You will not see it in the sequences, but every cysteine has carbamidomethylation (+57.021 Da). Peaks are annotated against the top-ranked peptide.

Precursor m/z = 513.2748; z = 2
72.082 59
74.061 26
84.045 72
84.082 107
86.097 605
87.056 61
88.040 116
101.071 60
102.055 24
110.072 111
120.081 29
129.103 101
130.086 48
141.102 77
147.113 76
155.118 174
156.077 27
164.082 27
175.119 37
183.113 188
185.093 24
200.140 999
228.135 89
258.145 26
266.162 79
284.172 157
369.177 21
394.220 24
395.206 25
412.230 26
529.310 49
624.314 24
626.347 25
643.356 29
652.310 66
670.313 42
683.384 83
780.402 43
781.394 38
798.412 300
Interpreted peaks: y1 +K at 147.113, y2 +H at 284.172, y3 +Q at 412.230, y6 +GIT at 683.384, y7 +N[Deamidated] at 798.412, b2 +NI at 228.135, y1-H2O at 129.103, y1-NH3 at 130.086, y2-H2O at 266.162, y3-H2O at 394.220, y3-NH3 at 395.206, y7-H2O at 780.402, a1 at 87.056, a2 at 200.140, Imm-T at 74.061, Imm-Q-NH3 at 84.045, Imm-K-NH3 at 84.082, Imm-L/I at 86.097, Imm-Q at 101.071, Imm-H at 110.072
ID: NIN[Deamidated]GITQHK - 0.99
Elemental formula: C43H72N14O15
Precursor error: +4.8 ppm
Share of listed intensity explained: 74%
Bonds covered: 5 of 8
Organism: Homo sapiens

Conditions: Sample: Homo sapiens. Recorded for this sample: material: cell line; strain: CAOV3. The proteins underwent trypsin digestion. Precursor fragmentation: HCD.